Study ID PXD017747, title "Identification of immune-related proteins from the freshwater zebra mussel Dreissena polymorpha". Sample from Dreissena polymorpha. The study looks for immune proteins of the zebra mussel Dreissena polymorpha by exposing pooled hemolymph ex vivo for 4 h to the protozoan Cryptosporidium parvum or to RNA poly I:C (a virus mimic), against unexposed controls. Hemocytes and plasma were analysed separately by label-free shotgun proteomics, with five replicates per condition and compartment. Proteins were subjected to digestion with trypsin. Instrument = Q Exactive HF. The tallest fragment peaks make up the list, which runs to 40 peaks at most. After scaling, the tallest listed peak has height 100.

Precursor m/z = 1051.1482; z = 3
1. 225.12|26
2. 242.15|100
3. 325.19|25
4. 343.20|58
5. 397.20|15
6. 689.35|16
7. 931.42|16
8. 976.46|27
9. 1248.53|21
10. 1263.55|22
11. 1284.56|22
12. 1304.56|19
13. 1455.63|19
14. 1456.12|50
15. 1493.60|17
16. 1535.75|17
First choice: LQTLEASTENRNSTIDDGN(+0.98)DSAEKVEENA
Confidence: 0.50
Other contenders: LQTLEASTEN(+0.98)RNSTIDDGNDSAEKVEENA 0.15; LQTLEASTENRN(+0.98)STIDDGNDSAEKVEENA 0.15; LQTLEASTENRNSTIDDGNDSAEKVEENA via the M+1 peak 0.05; another sequence or form 0.15
Protein match: Coronin (DPMN_178952, A0A9D4EDQ1) | Protein positions: 533-561
Explained peaks (top candidate): 225.12 (b2-NH3); 242.15 (b2); 325.19 (b3-H2O); 343.20 (b3); 689.35 (y6); 976.46 (y9); 1248.53 (y23^2+); 1263.55 (y12); 1455.63 (y27^2+); 1456.12 (y27^2+ isotope); 1493.60 (y14)